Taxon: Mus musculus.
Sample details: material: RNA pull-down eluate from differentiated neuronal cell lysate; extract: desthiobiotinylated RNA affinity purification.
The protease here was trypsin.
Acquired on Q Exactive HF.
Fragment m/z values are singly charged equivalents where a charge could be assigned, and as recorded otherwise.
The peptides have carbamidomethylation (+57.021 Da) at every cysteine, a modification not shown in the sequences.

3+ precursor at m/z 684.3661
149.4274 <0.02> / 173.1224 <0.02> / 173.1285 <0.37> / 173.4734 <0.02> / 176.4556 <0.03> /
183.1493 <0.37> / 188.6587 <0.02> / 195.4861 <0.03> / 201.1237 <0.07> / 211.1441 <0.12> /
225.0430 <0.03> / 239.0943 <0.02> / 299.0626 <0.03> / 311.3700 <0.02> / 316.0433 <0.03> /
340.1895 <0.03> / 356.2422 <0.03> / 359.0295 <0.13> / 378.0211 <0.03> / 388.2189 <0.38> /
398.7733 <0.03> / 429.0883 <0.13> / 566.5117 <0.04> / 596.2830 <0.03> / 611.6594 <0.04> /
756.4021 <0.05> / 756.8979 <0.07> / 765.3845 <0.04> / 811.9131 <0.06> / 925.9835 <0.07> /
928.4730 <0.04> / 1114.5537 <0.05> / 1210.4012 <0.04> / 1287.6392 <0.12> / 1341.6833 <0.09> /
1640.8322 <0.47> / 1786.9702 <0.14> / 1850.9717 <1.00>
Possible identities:
1. SIPLEGLVQSELM[Oxidation]HLPSGK (fairly high)
Molecular formula: C90H151N23O29S | Precursor mass error: -0.2 ppm | Bond coverage: 6 of 18 | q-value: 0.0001 | Measured neutral mass: 2050.076 Da
What each peak is:
149.4274 <0.02> "?" / 173.1224 <0.02> "?" / 173.1285 <0.37> "a2" / 173.4734 <0.02> "?" / 176.4556 <0.03> "?" /
183.1493 <0.37> "int IP-CO" / 188.6587 <0.02> "?" / 195.4861 <0.03> "?" / 201.1237 <0.07> "b2" / 211.1441 <0.12> "int IP" /
225.0430 <0.03> "?" / 239.0943 <0.02> "?" / 299.0626 <0.03> "?" / 311.3700 <0.02> "?" / 316.0433 <0.03> "?" /
340.1895 <0.03> "int PLE" / 356.2422 <0.03> "?" / 359.0295 <0.13> "?" / 378.0211 <0.03> "?" / 388.2189 <0.38> "y4" /
398.7733 <0.03> "?" / 429.0883 <0.13> "?" / 566.5117 <0.04> "?" / 596.2830 <0.03> "?" / 611.6594 <0.04> "?" /
756.4021 <0.05> "y14++" / 756.8979 <0.07> "y14++ isotope" / 765.3845 <0.04> "?" / 811.9131 <0.06> "y15-H2O++" / 925.9835 <0.07> "y17++" /
928.4730 <0.04> "?" / 1114.5537 <0.05> "y10" / 1210.4012 <0.04> "?" / 1287.6392 <0.12> "?" / 1341.6833 <0.09> "y12" /
1640.8322 <0.47> "y15" / 1786.9702 <0.14> "y17-CH4SO" / 1850.9717 <1.00> "y17"